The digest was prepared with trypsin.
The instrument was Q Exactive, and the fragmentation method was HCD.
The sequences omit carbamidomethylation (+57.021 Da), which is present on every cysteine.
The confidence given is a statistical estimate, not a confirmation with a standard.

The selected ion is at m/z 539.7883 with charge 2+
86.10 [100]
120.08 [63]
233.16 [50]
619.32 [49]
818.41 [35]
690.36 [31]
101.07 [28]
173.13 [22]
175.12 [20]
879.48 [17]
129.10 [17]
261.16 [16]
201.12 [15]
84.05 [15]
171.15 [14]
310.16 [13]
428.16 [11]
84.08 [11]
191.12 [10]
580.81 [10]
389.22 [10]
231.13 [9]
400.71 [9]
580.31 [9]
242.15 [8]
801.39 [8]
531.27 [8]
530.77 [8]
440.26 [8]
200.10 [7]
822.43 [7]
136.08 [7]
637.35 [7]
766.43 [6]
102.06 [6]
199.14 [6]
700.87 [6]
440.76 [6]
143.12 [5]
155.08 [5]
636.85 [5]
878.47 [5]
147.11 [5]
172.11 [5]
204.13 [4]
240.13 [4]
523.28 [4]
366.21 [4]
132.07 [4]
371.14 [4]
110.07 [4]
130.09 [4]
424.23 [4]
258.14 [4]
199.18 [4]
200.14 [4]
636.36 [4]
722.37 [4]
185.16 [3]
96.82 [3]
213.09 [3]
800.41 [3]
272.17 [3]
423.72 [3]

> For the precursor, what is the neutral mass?
Result 1077.562 Da; calc: (m/z − 1.00728) × 2.

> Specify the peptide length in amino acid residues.
9 residues long.

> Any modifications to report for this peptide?
None to report.

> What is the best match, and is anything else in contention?
FLQAPAFER, 99%

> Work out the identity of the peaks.
175.12 = y1+, 619.32 = y5+, 310.16 = y5++, 690.36 = y6+, 818.41 = y7+, 261.16 = b2+, 389.22 = b3+, 800.41 = y7-H2O+, 801.39 = y7-NH3+, 400.71 = y7-H2O++, 233.16 = a2+, 531.27 = prec-NH3++, 172.11 = internal QA-CO, 200.10 = internal QA, 240.13 = internal APA, 242.15 = internal LQ, 84.05 = imm E-H2O, 86.10 = imm L/I, 101.07 = imm Q, 102.06 = imm E, 120.08 = imm F

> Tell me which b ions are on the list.
b2 and b3.

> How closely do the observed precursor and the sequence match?
The expected m/z is 539.7876, making the error +1.2 ppm.

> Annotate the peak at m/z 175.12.
For m/z 175.12, the assignment is y1+: the last residue (R), charge 1+.

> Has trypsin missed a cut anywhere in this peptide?
No, none.